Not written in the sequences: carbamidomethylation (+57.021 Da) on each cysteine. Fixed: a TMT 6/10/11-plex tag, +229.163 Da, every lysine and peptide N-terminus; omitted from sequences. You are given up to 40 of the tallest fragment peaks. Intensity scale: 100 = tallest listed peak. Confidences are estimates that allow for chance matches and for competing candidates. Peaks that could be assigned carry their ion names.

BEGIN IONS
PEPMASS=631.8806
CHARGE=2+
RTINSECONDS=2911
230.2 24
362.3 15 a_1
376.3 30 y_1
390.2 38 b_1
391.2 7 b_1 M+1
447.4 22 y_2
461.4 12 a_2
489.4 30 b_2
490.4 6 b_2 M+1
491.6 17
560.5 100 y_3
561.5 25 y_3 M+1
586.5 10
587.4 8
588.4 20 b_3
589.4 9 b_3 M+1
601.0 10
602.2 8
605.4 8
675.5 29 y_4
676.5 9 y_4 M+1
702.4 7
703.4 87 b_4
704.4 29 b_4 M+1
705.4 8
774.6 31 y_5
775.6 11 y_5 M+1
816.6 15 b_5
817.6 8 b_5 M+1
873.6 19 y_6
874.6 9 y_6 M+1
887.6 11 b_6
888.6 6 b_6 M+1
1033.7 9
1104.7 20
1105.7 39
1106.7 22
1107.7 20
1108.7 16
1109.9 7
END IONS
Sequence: CVVDLAK
Confidence: 99%
Other candidates: none in contention
Mods: only the fixed ones
Calculated monoisotopic mass: 1261.7470 Da
Cleavages seen: 6 of 6

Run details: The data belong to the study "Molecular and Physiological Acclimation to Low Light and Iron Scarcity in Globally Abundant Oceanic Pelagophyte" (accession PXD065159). The sample was prepared from Pelagomonas calceolata. Sample details: strain: CCMP1756; material: cells; medium: Aquil synthetic seawater; mixed conditions: iron replete, deplete and resupply at high and low light, day and night, plus pooled reference; fraction: 3. The proteins had been digested by trypsin. The instrument in this experiment was LTQ Orbitrap Velos; ions were fragmented by CID. The fragment scans are low resolution (about ±0.5 m/z).